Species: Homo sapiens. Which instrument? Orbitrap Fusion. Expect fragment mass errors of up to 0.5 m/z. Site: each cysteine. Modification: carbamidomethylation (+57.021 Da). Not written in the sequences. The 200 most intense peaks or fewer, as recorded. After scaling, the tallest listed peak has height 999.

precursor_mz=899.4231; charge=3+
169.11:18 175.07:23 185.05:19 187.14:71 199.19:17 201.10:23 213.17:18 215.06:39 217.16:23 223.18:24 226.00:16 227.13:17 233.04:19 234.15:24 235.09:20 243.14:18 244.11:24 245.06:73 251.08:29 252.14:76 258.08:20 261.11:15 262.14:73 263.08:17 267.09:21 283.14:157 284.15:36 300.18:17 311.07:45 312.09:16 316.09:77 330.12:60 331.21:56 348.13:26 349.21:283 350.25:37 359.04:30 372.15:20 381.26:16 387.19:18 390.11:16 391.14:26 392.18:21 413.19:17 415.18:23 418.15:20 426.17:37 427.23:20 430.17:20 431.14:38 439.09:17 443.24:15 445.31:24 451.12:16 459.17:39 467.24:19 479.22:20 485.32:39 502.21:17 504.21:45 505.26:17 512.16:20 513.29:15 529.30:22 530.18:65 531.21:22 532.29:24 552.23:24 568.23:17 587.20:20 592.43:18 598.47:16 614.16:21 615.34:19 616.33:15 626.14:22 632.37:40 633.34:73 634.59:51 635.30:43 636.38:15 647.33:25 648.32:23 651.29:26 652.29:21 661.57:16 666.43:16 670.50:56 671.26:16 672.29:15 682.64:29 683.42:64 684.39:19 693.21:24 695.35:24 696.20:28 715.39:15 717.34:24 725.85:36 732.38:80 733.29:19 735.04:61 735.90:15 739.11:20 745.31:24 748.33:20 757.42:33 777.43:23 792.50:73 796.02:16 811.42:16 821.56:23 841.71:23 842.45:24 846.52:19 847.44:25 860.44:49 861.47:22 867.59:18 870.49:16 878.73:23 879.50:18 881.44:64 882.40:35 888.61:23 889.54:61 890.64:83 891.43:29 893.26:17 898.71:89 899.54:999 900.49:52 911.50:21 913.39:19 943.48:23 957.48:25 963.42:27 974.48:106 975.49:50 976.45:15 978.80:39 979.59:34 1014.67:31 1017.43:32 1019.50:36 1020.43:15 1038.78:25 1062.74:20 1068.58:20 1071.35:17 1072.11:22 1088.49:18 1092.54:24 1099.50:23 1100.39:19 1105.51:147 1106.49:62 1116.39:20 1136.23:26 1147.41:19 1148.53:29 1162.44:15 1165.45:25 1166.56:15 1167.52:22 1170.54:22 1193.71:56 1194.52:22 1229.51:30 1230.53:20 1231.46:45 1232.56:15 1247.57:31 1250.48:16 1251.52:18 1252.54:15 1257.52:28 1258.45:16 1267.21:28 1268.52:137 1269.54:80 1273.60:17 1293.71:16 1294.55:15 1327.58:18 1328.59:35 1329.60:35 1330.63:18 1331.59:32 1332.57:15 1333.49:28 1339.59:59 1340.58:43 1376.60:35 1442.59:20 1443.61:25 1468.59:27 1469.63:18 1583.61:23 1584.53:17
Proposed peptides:
1. YFDENAAEDFEK(+8.01)HESVEYK(+8.01)PPK(+8.01) [99%]
Calculated monoisotopic mass: 2695.2504 Da
Intensity explained: 15%
Bond coverage: 14 of 21
From protein: Ubiquitin carboxyl-terminal hydrolase 15 (USP15, Q9Y4E8)
Taxon: Homo sapiens
Neutral mass: 2695.247 Da
Annotated peaks: y2 (252.14); a2 (283.14); b2 (311.07); y3 (349.21); y3 iso1 (350.25); b3 (426.17); y4 (485.32); b5-18 (651.29); y11^2 (683.42); y6 (777.43); b7 (811.42); y13^2 (821.56); y15^2 (943.48); y8 (963.42); y17^2 (1014.67); y9 (1092.54); y19^2 (1136.23); y20^2 (1193.71); y10 (1229.51); y10 iso1 (1230.53); y21^2 (1267.21); b11 (1331.59); b11 iso1 (1332.57)